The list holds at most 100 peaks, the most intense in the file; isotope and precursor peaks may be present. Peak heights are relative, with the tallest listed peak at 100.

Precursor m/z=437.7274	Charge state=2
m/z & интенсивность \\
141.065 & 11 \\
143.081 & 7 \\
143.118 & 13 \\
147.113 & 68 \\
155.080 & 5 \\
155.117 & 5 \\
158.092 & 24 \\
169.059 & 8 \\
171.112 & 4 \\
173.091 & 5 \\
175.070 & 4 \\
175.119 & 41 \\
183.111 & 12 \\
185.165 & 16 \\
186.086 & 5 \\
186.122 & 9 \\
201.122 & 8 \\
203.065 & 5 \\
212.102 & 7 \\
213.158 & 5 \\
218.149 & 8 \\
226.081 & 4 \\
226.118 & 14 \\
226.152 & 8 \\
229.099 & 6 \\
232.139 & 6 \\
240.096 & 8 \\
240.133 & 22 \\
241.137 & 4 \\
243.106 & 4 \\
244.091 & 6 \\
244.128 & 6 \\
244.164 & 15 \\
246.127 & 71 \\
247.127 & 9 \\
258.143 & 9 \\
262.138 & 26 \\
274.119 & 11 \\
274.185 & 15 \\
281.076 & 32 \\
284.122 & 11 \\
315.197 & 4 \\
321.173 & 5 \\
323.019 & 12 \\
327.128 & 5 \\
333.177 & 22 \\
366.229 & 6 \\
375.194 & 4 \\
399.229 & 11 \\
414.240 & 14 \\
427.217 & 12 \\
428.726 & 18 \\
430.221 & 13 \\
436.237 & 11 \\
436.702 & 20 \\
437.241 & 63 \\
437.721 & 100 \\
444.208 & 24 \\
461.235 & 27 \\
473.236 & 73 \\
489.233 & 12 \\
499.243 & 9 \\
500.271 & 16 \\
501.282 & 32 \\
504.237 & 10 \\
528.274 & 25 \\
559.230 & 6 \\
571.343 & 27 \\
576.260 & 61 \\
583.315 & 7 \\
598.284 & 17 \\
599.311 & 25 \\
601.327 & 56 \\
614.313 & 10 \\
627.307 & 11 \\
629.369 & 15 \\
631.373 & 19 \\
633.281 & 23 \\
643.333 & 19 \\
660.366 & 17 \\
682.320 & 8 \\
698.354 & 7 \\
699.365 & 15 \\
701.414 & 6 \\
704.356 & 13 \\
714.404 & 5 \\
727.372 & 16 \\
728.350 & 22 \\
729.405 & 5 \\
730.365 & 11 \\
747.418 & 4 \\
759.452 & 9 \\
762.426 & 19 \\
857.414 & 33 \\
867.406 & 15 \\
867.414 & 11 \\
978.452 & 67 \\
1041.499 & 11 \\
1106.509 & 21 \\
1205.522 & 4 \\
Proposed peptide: C[Carbamidomethyl]IKPNDK, 98%
Mods: carbamidomethylation on C1
Calculated mass: 873.4378 Da
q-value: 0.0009
Precursor neutral mass: 873.440 Da
Peak assignments: 147.113 = y1, 244.128 = y2-H2O, 246.127 = a2, 247.127 = a2+i, 262.138 = y2, 274.119 = b2, 327.128 = PND internal, 428.726 = precursor-H2O^2, 437.721 = precursor^2, 473.236 = y4, 583.315 = y5-H2O, 601.327 = y5, 714.404 = y6, 728.350 = b6

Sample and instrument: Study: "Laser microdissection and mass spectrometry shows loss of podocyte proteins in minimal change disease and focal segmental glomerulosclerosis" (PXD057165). Material from Homo sapiens was analysed. Conditions of this sample: material: kidney glomeruli (laser-microdissected, FFPE biopsy); clinical group: membranous nephropathy. Peptides were generated by digestion with trypsin. Instrument for these spectra: Q Exactive.